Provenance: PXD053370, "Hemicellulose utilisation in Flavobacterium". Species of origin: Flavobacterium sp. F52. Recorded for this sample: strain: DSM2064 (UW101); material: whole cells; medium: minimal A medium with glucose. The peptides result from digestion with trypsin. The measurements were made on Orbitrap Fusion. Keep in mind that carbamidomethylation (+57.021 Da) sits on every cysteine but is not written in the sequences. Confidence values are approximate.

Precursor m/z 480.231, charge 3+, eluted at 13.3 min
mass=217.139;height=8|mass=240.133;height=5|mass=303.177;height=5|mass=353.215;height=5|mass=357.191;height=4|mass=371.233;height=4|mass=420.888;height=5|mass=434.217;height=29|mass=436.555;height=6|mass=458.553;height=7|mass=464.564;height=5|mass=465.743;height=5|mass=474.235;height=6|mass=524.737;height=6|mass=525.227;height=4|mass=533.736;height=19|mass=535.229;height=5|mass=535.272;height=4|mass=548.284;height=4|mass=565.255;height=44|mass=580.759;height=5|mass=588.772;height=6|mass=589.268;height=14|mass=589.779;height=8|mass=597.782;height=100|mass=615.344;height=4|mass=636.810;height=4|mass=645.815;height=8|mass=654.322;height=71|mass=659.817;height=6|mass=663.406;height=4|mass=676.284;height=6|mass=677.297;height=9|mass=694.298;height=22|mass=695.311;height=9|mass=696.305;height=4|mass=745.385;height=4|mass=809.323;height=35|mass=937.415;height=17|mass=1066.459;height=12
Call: MLKEKDEMMQR
Confidence in the match: confident
Mods: none
Molecular formula: C58H103N17O19S3
Intensity explained: 77%
Bond coverage: 9 of 10
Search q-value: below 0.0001
Annotation: 217.139: a(2), 303.177: y(2), 434.217: y(3), 524.737: y(8)-H2O 2+, 525.227: y(8)-NH3 2+, 533.736: y(8) 2+, 565.255: y(4), 588.772: y(9)-H2O 2+, 589.268: y(9)-NH3 2+, 597.782: y(9) 2+, 645.815: y(10)-NH3 2+, 654.322: y(10) 2+, 676.284: y(5)-H2O, 694.298: y(5), 745.385: b(6), 809.323: y(6), 937.415: y(7), 1066.459: y(8)